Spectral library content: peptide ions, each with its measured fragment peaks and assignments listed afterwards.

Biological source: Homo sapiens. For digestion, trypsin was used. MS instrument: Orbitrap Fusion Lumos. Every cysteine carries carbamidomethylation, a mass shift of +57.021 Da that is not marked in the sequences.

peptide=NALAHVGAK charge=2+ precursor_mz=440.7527
101.107   2.25% = immonium K; 110.071   25.93% = immonium H
129.102   35.13% = y1-H2O; 130.086   4.26% = y1-NH3
136.075   15.62%; 141.066   3.65%
147.112   6.62% = y1; 157.134   3.01%
158.092   22.36% = a2; 173.128   8.89%
175.119   15.99%; 181.108   3.52%
185.091   5.50%; 186.087   8.65% = b2
223.108   3.16%; 225.099   2.30%
231.124   22.52%; 240.135   3.40%
248.151   2.67%; 249.134   5.08%
253.093   24.24%; 266.160   8.71%
275.171   2.52% = y3; 281.088   3.70%
284.172   2.51%; 291.671   3.00% = y6^2
299.171   4.30% = b3; 319.188   2.93%
341.219   8.17%; 348.215   3.97% = y7^2
374.239   8.42% = y4; 375.716   15.32%
376.218   60.16%; 381.189   4.17%
382.191   5.56%; 383.732   2.92% = y8^2
423.238   5.39%; 423.728   2.62%
431.260   4.38%; 431.754   11.12%
432.247   2.84%; 432.743   2.39%
436.236   2.70%; 447.235   2.54%
469.313   2.35%; 481.318   3.63%
498.340   61.96%; 499.342   100.00%
511.299   10.27% = y5; 560.293   3.21%
582.336   21.69% = y6; 592.320   3.71%
596.348   3.52%; 597.786   4.84%
613.367   15.10%; 614.369   37.94%
631.357   3.35%; 695.421   15.93% = y7
718.387   3.41%; 750.424   3.63%
751.425   29.91%; 766.448   2.30%
776.441   6.71%; 872.124   2.26%
How sure: firm